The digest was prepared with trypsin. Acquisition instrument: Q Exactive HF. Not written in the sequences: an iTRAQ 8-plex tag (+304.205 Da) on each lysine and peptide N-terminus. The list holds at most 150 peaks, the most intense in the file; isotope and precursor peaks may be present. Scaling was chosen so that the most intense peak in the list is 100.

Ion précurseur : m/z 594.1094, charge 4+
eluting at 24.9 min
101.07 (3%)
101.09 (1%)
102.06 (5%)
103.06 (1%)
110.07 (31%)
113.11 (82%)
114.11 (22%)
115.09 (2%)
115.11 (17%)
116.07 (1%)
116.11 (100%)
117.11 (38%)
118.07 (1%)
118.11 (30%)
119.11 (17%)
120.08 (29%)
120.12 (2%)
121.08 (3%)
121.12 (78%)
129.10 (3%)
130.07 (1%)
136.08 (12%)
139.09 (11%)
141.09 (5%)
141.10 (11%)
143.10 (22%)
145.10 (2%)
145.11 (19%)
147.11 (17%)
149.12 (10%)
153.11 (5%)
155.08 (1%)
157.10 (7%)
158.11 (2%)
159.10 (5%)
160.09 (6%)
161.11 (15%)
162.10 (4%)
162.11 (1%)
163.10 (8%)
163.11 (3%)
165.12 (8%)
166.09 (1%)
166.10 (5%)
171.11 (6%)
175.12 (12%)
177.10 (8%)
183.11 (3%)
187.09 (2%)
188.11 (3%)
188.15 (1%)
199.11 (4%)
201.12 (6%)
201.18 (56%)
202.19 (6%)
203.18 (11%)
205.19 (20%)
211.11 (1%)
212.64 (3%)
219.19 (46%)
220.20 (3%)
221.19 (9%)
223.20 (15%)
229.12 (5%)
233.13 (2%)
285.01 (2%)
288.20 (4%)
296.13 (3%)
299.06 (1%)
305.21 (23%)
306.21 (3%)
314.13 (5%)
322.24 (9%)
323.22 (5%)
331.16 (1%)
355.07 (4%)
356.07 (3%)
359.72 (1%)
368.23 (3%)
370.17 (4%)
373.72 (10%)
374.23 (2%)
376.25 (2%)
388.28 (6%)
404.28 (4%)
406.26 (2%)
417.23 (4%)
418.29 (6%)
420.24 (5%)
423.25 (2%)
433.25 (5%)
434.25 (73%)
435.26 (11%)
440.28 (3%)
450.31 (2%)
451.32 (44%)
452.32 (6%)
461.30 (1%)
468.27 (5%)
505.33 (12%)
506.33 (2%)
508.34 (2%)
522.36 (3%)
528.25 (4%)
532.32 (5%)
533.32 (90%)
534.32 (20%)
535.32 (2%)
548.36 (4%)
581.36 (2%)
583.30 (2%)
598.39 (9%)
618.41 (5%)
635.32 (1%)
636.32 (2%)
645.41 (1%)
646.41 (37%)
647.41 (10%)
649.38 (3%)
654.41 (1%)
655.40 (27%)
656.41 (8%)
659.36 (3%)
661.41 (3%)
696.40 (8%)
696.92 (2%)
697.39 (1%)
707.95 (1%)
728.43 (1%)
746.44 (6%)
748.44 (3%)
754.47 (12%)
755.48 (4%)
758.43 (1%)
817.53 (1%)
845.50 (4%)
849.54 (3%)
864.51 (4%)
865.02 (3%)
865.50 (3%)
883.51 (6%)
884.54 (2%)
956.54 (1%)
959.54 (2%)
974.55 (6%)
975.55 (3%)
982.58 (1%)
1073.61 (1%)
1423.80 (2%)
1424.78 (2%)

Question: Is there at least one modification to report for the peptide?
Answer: The answer is no.

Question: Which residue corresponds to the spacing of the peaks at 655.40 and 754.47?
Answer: Gap: 99.07 | Match: valine (V) | Residue mass: 99.07

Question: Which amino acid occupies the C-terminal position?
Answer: Lysine, written K.

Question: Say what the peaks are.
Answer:
y1 +K: 451.32
y2 +F: 598.39
y3 +G: 655.40
y4 +V: 754.47
y5 +E: 883.51
y6 +V: 982.58
y7^2 +K: 707.95
y10^2 +PTD: 864.51
b1 +E: 434.25
b2 +V: 533.32
b3 +I: 646.41
b6 +PTD: 959.54
y2-17: 581.36
y5-18: 865.50
y5-18^2: 433.25
a1: 406.26
a2: 505.33
a3: 618.41
int PTD: 314.13
int TDK: 649.38
int KVE: 661.41
int PTDK: 746.44
int TDKV: 748.44
int PTDKV: 845.50
int PTDKVE: 974.55
immonium E: 102.06
intact tag: 305.21
reporter ion: 113.11
reporter ion: 114.11
reporter ion: 115.11
reporter ion: 116.11
reporter ion: 117.11
reporter ion: 118.11
reporter ion: 119.11
reporter ion: 120.12
reporter ion: 121.12
intact tag iso1: 306.21
b1 iso1: 435.26
y1 iso1: 452.32
a2 iso1: 506.33
b2 iso1: 534.32
b2 iso2: 535.32
b3 iso1: 647.41
y3 iso1: 656.41
y4 iso1: 755.48
y10^2 iso1: 865.02
int PTDKVE iso1: 975.55

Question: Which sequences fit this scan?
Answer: EVIPTDKVEVGFK
Confidence: confident
Next best: none close

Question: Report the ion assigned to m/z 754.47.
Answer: Peak at m/z 754.47, assigned y4: the last 4 residues (VGFK), charge 1+.

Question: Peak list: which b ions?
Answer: b1, b2, b3 and b6.

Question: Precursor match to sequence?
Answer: We calculate m/z 594.1094, so the error is +0.1 ppm.

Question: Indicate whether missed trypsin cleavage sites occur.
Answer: Yes, 1: after K7.